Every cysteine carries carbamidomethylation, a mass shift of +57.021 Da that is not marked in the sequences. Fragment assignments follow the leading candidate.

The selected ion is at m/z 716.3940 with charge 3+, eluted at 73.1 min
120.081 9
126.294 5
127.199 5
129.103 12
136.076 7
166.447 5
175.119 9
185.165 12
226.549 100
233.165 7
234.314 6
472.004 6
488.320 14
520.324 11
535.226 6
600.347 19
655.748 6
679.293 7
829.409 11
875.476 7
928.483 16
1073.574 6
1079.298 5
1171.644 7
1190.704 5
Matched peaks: y1 175.119, y5 600.347, y7 829.409, y8 928.483, b5 520.324
Peptide call: HAVLVPTIM[+15.9949]QLVNDPVTQR
Posterior probability: 90%
Next best: n/a
PTMs: oxidation on M9; Precursor error: +1.5 ppm; Intensity explained: 22%; Order taken from the database: H1-V5, P6-L11, N13-D14, P15-Q18

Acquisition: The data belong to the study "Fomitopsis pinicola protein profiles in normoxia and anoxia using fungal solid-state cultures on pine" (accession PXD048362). Sampled organism(s): Fomitopsis pinicola. Enzyme used for proteolysis: trypsin. MS used: Orbitrap Exploris 480.